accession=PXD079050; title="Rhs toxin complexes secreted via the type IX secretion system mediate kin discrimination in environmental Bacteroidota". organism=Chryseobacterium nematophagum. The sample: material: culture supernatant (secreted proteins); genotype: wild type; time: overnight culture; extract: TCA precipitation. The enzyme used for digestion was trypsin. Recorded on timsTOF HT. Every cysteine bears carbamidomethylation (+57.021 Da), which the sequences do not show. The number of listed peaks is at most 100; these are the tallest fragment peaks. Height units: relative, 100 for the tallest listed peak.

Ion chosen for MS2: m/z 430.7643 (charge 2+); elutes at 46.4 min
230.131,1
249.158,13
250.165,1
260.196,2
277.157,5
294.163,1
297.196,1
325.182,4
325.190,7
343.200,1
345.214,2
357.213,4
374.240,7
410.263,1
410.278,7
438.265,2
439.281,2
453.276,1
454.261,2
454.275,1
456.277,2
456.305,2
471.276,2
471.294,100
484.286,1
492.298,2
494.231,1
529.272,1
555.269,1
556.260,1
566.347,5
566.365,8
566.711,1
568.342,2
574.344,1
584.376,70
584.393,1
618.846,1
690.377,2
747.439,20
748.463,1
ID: LYIPNIK - 99%
Mods: none
Elemental formula: C42H69N9O10
Mass error: -3.1 ppm
Cleavages seen: 5 of 6
Specificity: one end was not made by the enzyme
Stretches of unproven order: I6-K7
Fragment ions: 249.158 a2 | 260.196 y2 | 277.157 b2 | 325.190 internal IPN | 357.213 y3-NH3 | 374.240 y3 | 454.261 y4-NH3 | 471.294 y4 | 584.376 y5 | 747.439 y6